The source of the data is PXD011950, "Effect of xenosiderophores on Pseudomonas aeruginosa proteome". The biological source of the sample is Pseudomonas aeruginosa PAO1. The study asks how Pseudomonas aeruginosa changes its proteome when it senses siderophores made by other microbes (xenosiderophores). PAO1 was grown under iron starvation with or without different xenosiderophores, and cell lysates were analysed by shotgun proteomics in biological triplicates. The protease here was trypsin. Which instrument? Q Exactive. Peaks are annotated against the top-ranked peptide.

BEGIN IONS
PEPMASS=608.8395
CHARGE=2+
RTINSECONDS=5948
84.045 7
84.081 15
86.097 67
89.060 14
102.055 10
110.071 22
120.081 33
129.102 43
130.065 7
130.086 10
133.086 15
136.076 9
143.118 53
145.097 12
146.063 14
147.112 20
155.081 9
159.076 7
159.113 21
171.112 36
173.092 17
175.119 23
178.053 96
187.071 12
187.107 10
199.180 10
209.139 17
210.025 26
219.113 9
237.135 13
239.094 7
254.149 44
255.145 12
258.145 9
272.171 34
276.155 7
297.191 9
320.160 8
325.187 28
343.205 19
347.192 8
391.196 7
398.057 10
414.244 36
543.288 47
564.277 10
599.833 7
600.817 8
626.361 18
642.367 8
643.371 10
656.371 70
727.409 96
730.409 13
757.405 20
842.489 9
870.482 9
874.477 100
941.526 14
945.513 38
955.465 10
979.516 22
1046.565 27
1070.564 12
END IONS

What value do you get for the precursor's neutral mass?
Multiplying (m/z − 1.00728) by 2 gives a neutral mass of 1215.664 Da.

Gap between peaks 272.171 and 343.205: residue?
With a residue mass of 71.037, alanine (A) matches the gap of 71.034.

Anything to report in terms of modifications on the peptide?
No, none.

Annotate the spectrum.
175.119 y1; 272.171 y2; 343.205 y3; 414.244 y4; 543.288 y5; 656.371 y6; 727.409 y7; 1046.565 y10; 171.112 b2; 255.145 y2-NH3; 254.149 b3-H2O; 325.187 b4-H2O; 143.118 a2; 599.833 precursor-H2O++; 145.097 int. TA-CO; 155.081 int. TA-H2O; 173.092 int. TA; 219.113 int. AF; 320.160 int. TAF; 391.196 int. TAFA; 84.045 imm(E-H2O); 86.097 imm(L/I); 102.055 imm(E); 120.081 imm(F)

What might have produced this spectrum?
GITAFALEAAPR (very high)

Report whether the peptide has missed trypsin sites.
No site was missed.